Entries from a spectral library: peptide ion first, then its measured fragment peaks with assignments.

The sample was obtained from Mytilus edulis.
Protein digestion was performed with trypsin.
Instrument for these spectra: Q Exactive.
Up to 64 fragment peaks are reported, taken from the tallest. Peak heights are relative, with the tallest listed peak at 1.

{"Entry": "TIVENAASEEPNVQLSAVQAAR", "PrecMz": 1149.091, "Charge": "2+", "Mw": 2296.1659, "ions": {"175.119": [0.05, "y1"], "187.143": [0.06, "a2"], "215.138": [0.10, "b2"], "256.129": 0.02, "269.122": 0.02, "297.119": [0.02, "int. ENA-H2O"], "314.206": [0.03, "b3"], "315.128": [0.03, "int. ENA"], "317.193": [0.03, "y3"], "327.202": 0.03, "343.160": [0.05, "int. VEN"], "355.194": 0.03, "369.211": 0.02, "394.206": 0.02, "414.197": [0.05, "int. VENA"], "439.228": [0.02, "int. PNVQ"], "443.244": [0.02, "b4"], "445.250": [0.07, "y4"], "468.279": 0.02, "527.278": 0.02, "540.274": 0.02, "544.315": [0.06, "y5"], "557.284": 0.02, "575.276": 0.02, "582.204": 0.02, "593.289": 0.02, "610.314": [0.02, "b6-H2O"], "611.299": [0.02, "b6-NH3"], "615.353": [0.06, "y6"], "628.328": [0.06, "b6"], "638.266": 0.02, "664.329": 0.02, "681.349": [0.02, "b7-H2O"], "702.391": [0.16, "y7"], "703.338": 0.02, "815.469": [0.09, "y8"], "816.447": 0.03, "820.352": 0.02, "881.316": 0.13, "897.432": [0.02, "b9-H2O"], "943.530": [0.16, "y9"], "1107.462": 0.03, "1236.661": [0.03, "y12-NH3"], "1253.693": [1.00, "y12"], "1354.649": [0.10, "b13"], "1364.738": 0.03, "1365.722": 0.02, "1382.736": [0.21, "y13"], "1418.652": 0.21, "1482.655": 0.13, "1511.768": [0.17, "y14"], "1546.720": 0.03, "1580.809": [0.02, "y15-H2O"], "1598.810": [0.38, "y15"], "1610.680": 0.02, "1651.827": [0.02, "y16-H2O"], "1669.845": [0.28, "y16"], "1702.797": 0.02, "1740.884": [0.12, "y17"], "1766.789": 0.08, "1830.810": 0.04, "1850.784": 0.06, "1854.924": [0.08, "y18"], "1983.965": [0.02, "y19"]}}
Certainty: very high

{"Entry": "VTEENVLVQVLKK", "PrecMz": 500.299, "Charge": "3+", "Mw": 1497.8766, "ions": {"110.071": 0.27, "120.080": 0.92, "128.106": 0.17, "129.102": [1.00, "y1-H2O"], "130.086": [0.30, "y1-NH3"], "136.075": 0.54, "147.112": [0.46, "y1"], "159.076": 0.16, "171.112": 0.11, "173.128": [0.50, "a2"], "175.118": 0.30, "183.112": [0.15, "b2-H2O"], "183.148": 0.38, "185.164": 0.30, "186.123": 0.13, "187.071": 0.29, "187.144": 0.11, "191.116": 0.12, "197.128": 0.12, "201.123": [0.34, "b2"], "203.101": 0.23, "211.143": 0.36, "213.159": 0.14, "214.118": 0.11, "215.137": 0.12, "216.097": 0.11, "221.128": 0.20, "228.133": 0.21, "231.096": 0.29, "234.144": 0.17, "235.117": 0.11, "241.080": 0.15, "242.185": 0.13, "244.091": 0.12, "259.091": 0.14, "275.206": [0.17, "y2"], "279.185": 0.12, "302.096": 0.25, "324.227": 0.14, "327.201": [0.24, "int. NVL"], "341.216": [0.17, "int. LVQ"], "347.227": 0.16, "355.122": 0.13, "388.290": [0.17, "y3"], "416.259": 0.25, "426.198": 0.10, "487.356": [0.17, "y4"], "488.233": 0.11, "557.362": 0.50, "573.250": [0.15, "b5"], "583.391": 0.33, "584.393": 0.56, "585.386": 0.15, "598.389": [0.13, "y5-NH3"], "612.368": 0.12, "615.417": [0.28, "y5"], "714.485": [0.42, "y6"], "786.403": 0.18, "788.415": 0.13, "812.498": 0.11, "827.447": 0.12, "827.579": 0.48, "926.634": [0.14, "y8"], "1040.674": [0.14, "y9"]}}
Certainty: very high

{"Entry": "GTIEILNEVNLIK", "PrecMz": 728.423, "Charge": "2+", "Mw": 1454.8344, "ions": {"120.080": 0.17, "129.102": [0.35, "y1-H2O"], "130.086": [0.23, "y1-NH3"], "131.081": [0.10, "a2"], "136.075": 0.13, "141.065": [0.12, "b2-H2O"], "147.112": [0.36, "y1"], "159.076": [0.10, "b2"], "173.128": 0.09, "187.143": [0.14, "int. TI-CO"], "197.127": [0.10, "int. TI-H2O"], "199.179": 0.15, "200.138": [0.10, "int. LN-CO"], "209.091": 0.13, "215.138": [0.38, "int. TI"], "226.117": 0.09, "226.154": 0.13, "228.133": [0.29, "int. LN"], "243.133": [0.65, "int. IE"], "244.092": [0.18, "int. NE"], "254.149": [0.86, "b3-H2O"], "260.196": [0.18, "y2"], "272.160": [0.20, "b3"], "288.118": 0.08, "327.203": [0.13, "int. VNL"], "341.217": [0.20, "int. ILN"], "343.160": [0.31, "int. NEV"], "356.217": [0.13, "int. IEI"], "357.176": [0.20, "int. LNE"], "365.181": 0.09, "373.207": [0.18, "a4"], "373.279": [0.16, "y3"], "383.191": [0.31, "b4-H2O"], "401.202": [0.49, "b4"], "456.243": [0.17, "int. LNEV"], "457.201": [0.19, "int. NEVN"], "469.264": 0.10, "470.258": [0.08, "int. EILN"], "486.289": [0.11, "a5"], "487.323": [0.39, "y4"], "488.320": 0.08, "496.274": [0.20, "b5-H2O"], "514.284": [0.14, "b5"], "553.260": 0.12, "570.283": 0.33, "586.391": [0.26, "y5"], "666.344": 0.17, "683.368": 0.25, "715.435": [0.24, "y6"], "731.401": 0.10, "779.423": 0.09, "796.454": 0.17, "802.433": 0.11, "812.446": [0.12, "y7-NH3"], "826.423": 0.10, "829.475": [0.79, "y7"], "925.518": 0.13, "930.494": 0.10, "942.561": [1.00, "y8"], "1036.558": 0.10, "1055.642": [0.51, "y9"], "1058.555": 0.14, "1171.620": 0.09, "1184.686": [0.41, "y10"]}}
Certainty: very high

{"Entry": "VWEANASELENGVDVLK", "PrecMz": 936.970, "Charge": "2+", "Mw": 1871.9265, "ions": {"129.102": [0.40, "y1-H2O"], "130.086": [0.18, "y1-NH3"], "136.075": 0.71, "137.349": 0.12, "138.054": 0.23, "146.798": 0.14, "147.028": 0.14, "147.112": [0.17, "y1"], "159.091": [0.75, "imm W"], "175.118": 0.37, "187.086": 0.20, "197.127": 0.17, "204.194": 0.20, "228.194": 0.16, "243.133": [0.16, "int. EL"], "244.422": 0.15, "248.074": 0.17, "258.158": [0.27, "a2"], "259.371": 0.16, "262.085": 0.36, "277.085": 0.19, "286.154": [1.00, "b2"], "299.103": 0.18, "328.108": 0.23, "342.129": 0.25, "415.196": [0.28, "b3"], "473.304": 0.21, "474.291": [0.24, "y4"], "630.382": [0.28, "y6"], "636.308": 0.24, "671.317": [0.30, "b6"], "744.417": [0.29, "y7"], "952.431": 0.24, "986.547": [0.24, "y9"], "1017.015": 0.23, "1100.554": 0.29, "1115.576": [0.32, "y10"], "1202.617": [0.77, "y11"], "1273.646": [0.38, "y12"], "1314.099": 0.23, "1387.675": 0.42, "1888.775": 0.32}}
Certainty: very high

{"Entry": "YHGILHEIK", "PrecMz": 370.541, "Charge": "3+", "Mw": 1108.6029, "ions": {"83.061": 0.05, "84.045": [0.06, "imm E-H2O"], "84.081": [0.49, "imm K-NH3"], "86.096": [0.92, "imm L/I"], "91.054": 0.09, "102.055": [0.05, "imm E"], "110.071": [1.00, "imm H"], "119.049": 0.07, "120.080": 0.08, "129.055": 0.04, "129.102": [0.36, "y1-H2O"], "130.086": [0.24, "y1-NH3"], "136.075": [0.75, "imm Y"], "143.117": [0.24, "int. GI-CO"], "147.112": [0.30, "y1"], "157.097": 0.07, "166.060": 0.12, "171.112": [0.06, "int. GI"], "175.118": 0.12, "193.096": 0.05, "195.088": [0.11, "int. HG"], "197.128": 0.04, "204.633": 0.05, "226.117": 0.05, "228.112": 0.09, "239.114": [0.04, "int. HE-CO"], "249.098": [0.04, "int. HE-H2O"], "251.149": [0.08, "int. LH"], "255.144": 0.08, "260.196": [0.10, "y2"], "263.651": [0.06, "y4 2+"], "267.108": [0.15, "int. HE"], "272.171": 0.07, "273.134": [0.10, "a2"], "279.660": 0.17, "284.102": 0.12, "285.008": 0.09, "301.128": [0.21, "b2"], "308.170": [0.13, "int. HGI"], "316.186": [0.17, "y8 3+"], "330.184": 0.06, "338.181": 0.19, "340.197": 0.06, "343.207": 0.22, "344.180": 0.17, "355.067": 0.05, "358.150": [0.15, "b3"], "361.191": [0.05, "b6 2+"], "362.182": [0.05, "int. LHE-H2O"], "380.191": [0.15, "int. LHE"], "389.238": [0.07, "y3"], "393.260": 0.05, "421.254": [0.18, "int. HGIL"], "454.243": 0.06, "471.269": 0.32, "473.779": [0.05, "y8 2+"], "526.296": [0.11, "y4"], "550.296": 0.07, "558.314": 0.05, "584.349": 0.14, "639.380": [0.09, "y5"], "641.370": 0.68, "655.265": 0.04, "687.352": 0.05}}
Certainty: very high